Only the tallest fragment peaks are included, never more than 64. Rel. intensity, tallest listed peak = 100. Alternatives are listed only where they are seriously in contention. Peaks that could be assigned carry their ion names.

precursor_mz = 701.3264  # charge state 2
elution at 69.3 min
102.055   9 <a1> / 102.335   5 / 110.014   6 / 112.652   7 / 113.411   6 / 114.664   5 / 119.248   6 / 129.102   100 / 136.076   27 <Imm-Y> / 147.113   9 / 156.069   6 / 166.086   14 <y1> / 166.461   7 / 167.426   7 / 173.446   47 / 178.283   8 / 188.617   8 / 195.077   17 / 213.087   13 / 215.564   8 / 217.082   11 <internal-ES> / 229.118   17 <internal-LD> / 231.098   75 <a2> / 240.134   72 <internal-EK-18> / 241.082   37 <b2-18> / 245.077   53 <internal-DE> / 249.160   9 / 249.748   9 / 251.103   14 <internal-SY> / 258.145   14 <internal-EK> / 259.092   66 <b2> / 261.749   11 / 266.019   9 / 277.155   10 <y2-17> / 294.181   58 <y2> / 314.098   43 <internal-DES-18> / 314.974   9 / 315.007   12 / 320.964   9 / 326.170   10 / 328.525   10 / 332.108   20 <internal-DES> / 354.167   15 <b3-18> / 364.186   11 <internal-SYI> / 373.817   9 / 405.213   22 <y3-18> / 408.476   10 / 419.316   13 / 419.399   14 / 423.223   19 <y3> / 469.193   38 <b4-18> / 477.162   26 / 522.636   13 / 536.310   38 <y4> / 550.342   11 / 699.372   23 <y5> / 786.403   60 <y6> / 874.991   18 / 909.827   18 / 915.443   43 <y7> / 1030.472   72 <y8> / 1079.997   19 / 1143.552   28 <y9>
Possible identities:
* EELDESYIEKF 99%
Formula: C63H92N12O24
Theoretical neutral mass: 1400.6347 Da
Precursor error: +2.5 ppm
Protein: Exportin-6 (XPO6, Q96QU8)
Position in protein: 361-371
Species: Homo sapiens
Precursor neutral mass: 1400.638 Da
Residues the ladder does not order: none

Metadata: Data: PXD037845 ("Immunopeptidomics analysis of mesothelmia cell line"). In terms of species, the sample is from Homo sapiens. These peptides were analyzed without prior protease digestion. The instrument in this experiment was Orbitrap Fusion.